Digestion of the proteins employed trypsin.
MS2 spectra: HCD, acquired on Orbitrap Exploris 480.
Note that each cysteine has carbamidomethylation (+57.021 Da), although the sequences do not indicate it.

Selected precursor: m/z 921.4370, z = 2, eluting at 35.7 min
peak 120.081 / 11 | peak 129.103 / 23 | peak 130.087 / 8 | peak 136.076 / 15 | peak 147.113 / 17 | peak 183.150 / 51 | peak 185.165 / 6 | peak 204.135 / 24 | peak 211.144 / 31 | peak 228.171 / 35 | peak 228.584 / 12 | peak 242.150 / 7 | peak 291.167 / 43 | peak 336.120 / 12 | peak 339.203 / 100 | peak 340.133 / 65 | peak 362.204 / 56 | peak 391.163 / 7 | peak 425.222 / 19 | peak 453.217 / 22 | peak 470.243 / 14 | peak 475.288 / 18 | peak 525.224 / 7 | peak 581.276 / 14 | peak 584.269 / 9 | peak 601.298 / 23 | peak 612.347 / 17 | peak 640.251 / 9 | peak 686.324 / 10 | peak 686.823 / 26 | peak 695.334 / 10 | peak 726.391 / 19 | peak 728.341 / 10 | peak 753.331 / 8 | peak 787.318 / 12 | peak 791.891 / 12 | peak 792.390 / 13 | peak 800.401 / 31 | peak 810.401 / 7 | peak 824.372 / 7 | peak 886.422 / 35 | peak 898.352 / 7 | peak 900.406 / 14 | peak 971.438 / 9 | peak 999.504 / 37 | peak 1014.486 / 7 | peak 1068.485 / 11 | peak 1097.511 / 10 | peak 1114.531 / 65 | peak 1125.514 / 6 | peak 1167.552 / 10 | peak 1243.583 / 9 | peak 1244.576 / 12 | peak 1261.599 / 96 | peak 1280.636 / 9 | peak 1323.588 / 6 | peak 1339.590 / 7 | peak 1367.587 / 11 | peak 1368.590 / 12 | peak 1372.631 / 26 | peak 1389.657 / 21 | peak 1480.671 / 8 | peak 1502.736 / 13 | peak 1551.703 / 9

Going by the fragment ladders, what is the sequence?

Precursor record: m/z 921.4370 | charge 2+ | neutral mass 1840.859 Da.

Take water plus a proton (19.018) as the start and read the y series from the C-terminus:
y1 147.113: +128.095 = K
y2 204.135: +57.022 = G
y3 291.167: +87.032 = S
y4 362.204: +71.037 = A
y5 475.288: +113.084 = L/I
y6 612.347: +137.059 = H
y7 726.391: +114.044 = N
y8 886.422: +160.031 = C(+57.02)
y9 999.504: +113.082 = L/I
y10 1114.531: +115.027 = D
y11 1261.599: +147.068 = F
y12 1389.657: +128.058 = Q
y13 1502.736: +113.079 = L/I
Between the last y ion and the whole peptide (MH+): 339.13 = a gap of unknown composition

With a proton (1.007) as the starting point, the b ladder from the N-terminus reads:
b? 340.133: +339.126 = a gap of unknown composition
b? 453.217: +113.084 = L/I
b? 581.276: +128.059 = Q
b? 728.341: +147.065 = F
b? 1367.587: +639.246 = a gap of unknown composition
b? 1480.671: +113.084 = L/I
b? 1551.703: +71.032 = A
(MH+ - H2O) less the final b ion: 272.15 = a gap of unknown composition

Together the steps give [gap 339.126]LQFDLCNHLASGK, with each open stretch written as its mass. Leu and Ile weigh the same, so both are written L.

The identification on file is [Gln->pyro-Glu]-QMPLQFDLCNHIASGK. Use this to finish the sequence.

The gap of 339.126 is [Gln->pyro-Glu]-QMP, calculated 339.125.
Total: 1840.860 Da calculated, 1840.859 Da from the precursor.

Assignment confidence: confident
Ions assigned: 339.20 internal-PLQ, 1261.60 y11, 1114.53 y10, 340.13 b3, 362.20 y4, 183.15 internal-PL-CO, 291.17 y3, 999.50 y9, 886.42 y8, 211.14 internal-PL, 800.40 y14++, 1372.63 y12-NH3, 686.82 y12-NH3++, 204.14 y2, 129.10 y1-H2O, 601.30 internal-PLQFD, 453.22 b4, 1389.66 y12, 425.22 a4, 726.39 y7, 475.29 y5, 147.11 y1, 612.35 y6, 470.24 internal-MPLQ, 581.28 b5, 792.39 y14-NH3++ M+1, 1502.74 y13, 1244.58 y11-NH3, 791.89 y14-NH3++, 1368.59 b11 M+1, 1367.59 b11, 120.08 imm(F), 686.32 y12-H2O++, 728.34 b6, 1097.51 y10-NH3, 695.33 y12++, 1243.58 y11-H2O, 1551.70 b13, 1480.67 b12, 130.09 y1-NH3, 242.15 internal-LQ, 525.22 internal-LCNH, 1339.59 a11, 391.16 internal-QFD